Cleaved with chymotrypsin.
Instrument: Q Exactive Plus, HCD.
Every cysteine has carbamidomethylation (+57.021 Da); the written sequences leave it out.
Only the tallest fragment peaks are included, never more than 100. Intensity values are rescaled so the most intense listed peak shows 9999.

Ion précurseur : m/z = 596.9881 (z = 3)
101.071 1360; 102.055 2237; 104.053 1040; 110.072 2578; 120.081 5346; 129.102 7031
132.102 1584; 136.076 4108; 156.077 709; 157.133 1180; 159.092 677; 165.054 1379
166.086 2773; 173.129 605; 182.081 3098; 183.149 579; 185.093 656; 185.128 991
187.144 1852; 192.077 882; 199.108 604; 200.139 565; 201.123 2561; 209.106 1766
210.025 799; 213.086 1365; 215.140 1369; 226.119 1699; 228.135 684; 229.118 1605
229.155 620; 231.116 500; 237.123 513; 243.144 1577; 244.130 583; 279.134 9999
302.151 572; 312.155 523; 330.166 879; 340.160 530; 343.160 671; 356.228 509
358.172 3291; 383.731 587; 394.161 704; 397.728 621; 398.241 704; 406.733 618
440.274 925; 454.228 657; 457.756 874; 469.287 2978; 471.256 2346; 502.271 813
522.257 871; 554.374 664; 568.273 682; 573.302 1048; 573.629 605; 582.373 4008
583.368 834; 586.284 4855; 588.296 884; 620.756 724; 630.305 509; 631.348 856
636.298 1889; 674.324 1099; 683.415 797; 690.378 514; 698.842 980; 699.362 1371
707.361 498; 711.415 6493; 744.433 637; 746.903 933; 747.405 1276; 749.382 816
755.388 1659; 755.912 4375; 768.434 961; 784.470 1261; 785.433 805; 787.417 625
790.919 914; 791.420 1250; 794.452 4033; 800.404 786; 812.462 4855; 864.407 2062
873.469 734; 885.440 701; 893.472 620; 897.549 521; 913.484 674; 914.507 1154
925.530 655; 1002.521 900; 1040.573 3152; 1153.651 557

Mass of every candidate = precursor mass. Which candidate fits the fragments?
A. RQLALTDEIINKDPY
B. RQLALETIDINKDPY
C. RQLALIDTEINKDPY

Candidate B, RQLALETIDINKDPY. Matched b and y ions per candidate: 12 for A, 15 for B and 11 for C.

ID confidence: 99%
Peak assignments:
immonium Q 101.071
immonium E 102.055
immonium Y 136.076
y1 182.081
y2 279.134
int TID-18 312.155
int TID 330.166
int DIN 343.160
int INK 356.228
int NKD 358.172
y3 394.161
b7-18(2+) 397.728
b7(2+) 406.733
b4 469.287
int DINK 471.256
y13(3+) 502.271
y4 522.257
a5 554.374
b5 582.373
y5 636.298
a6 683.415
b6 711.415
b13-18(2+) 746.903
b13-17(2+) 747.405
y6 749.382
b13(2+) 755.912
a7 784.470
b7-18 794.452
b7 812.462
y7 864.407
b9 1040.573
b10 1153.651